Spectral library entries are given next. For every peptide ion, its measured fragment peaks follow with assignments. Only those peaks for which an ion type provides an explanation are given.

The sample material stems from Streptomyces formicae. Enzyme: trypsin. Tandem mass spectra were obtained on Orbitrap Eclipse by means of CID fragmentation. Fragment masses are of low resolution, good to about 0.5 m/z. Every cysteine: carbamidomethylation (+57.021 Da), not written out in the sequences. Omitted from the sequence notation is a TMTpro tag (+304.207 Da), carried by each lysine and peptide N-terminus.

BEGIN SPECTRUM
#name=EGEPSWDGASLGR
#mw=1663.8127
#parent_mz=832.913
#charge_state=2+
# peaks
432.36: 43 y4 | 434.24: 142 b1 | 491.18: 50 b2 | 543.39: 41 y6-NH3 | 560.35: 992 y6
561.36: 114 y6 iso1 | 592.47: 49 a3 | 620.36: 645 b3 | 823.87: 116 precursor-H2O++ | 948.48: 40 y9
990.43: 45 b6 | 1027.45: 40 y10-H2O | 1045.54: 807 y10 | 1046.61: 124 y10 iso1 | 1105.49: 1000 b7
1106.36: 100 b7 iso1 | 1162.51: 62 b8 | 1174.62: 38 y11 | 1214.58: 47 y12-NH3 | 1231.62: 447 y12
1232.44: 49 y12 iso1 | 1233.62: 66 b9 | 1320.62: 73 b10 | 1490.70: 95 b12
END SPECTRUM
Reliability: confident

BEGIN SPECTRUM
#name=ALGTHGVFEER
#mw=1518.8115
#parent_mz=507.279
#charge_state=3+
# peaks
175.16: 152 y1 | 304.12: 635 y2 | 376.22: 61 b1 | 383.79: 239 b5-H2O++ | 392.76: 437 b5++
421.24: 544 b6++ | 437.23: 637 y7++ | 470.76: 547 b7++ | 489.30: 325 b2 | 501.24: 416 precursor-H2O+++
516.36: 78 y9++ | 544.32: 257 b8++ | 546.36: 102 b3 | 580.28: 497 y4 | 608.86: 980 b9++
629.44: 181 b4-H2O | 647.43: 635 b4 | 648.45: 106 b4 iso1 | 673.36: 277 b10++ | 679.36: 171 y5
680.36: 92 y5 iso1 | 736.37: 1000 y6 | 737.32: 286 y6 iso1 | 784.52: 79 b5 | 855.46: 239 y7-H2O
END SPECTRUM
Reliability: confident

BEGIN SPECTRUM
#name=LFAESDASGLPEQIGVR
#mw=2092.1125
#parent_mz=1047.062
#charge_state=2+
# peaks
390.29: 61 a1 | 418.31: 276 b1 | 537.45: 31 a2 | 565.36: 222 b2 | 566.29: 39 b2 iso1
572.34: 109 y5 | 636.38: 153 b3 | 765.42: 284 b4 | 781.44: 53 y7-NH3 | 798.41: 866 y7
799.47: 139 y7 iso1 | 852.43: 103 b5 | 911.53: 94 y8 | 949.48: 31 b6-H2O | 967.46: 844 b6
968.48: 298 y9 | 969.57: 63 y9 iso1 | 1038.05: 44 precursor-H2O++ | 1055.57: 193 y10 | 1056.52: 33 y10 iso1
1107.51: 40 b8-H2O | 1125.51: 191 b8 | 1126.60: 1000 y11 | 1127.57: 241 y11 iso1 | 1164.59: 50 b9-H2O
1182.51: 199 b9 | 1241.61: 167 y12 | 1242.57: 34 y12 iso1 | 1267.62: 109 a10 | 1295.66: 891 b10
1296.60: 215 b10 iso1 | 1328.60: 444 y13 | 1329.56: 102 y13 iso1 | 1439.61: 40 y14-H2O | 1457.71: 309 y14
1458.68: 95 y14 iso1 | 1503.67: 31 b12-H2O | 1510.70: 33 y15-H2O | 1521.77: 116 b12 | 1522.70: 49 b12 iso1
1528.69: 376 y15 | 1649.75: 39 b13 | 1657.75: 26 y16-H2O | 1675.77: 647 y16 | 1676.71: 223 y16 iso1
1762.74: 78 b14 | 1918.92: 59 b16
END SPECTRUM
Reliability: confident

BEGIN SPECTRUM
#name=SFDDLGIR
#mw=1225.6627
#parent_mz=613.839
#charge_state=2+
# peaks
392.23: 19 b1 | 458.32: 984 y4 | 573.38: 280 y5 | 574.28: 24 y5 iso1 | 604.83: 113 precursor-H2O++
654.37: 272 b3 | 655.33: 19 b3 iso1 | 769.37: 1000 b4 | 770.32: 57 b4 iso1 | 882.46: 53 b5
939.45: 103 b6 | 1052.57: 86 b7 | 1053.59: 27 b7 iso1
END SPECTRUM
Reliability: confident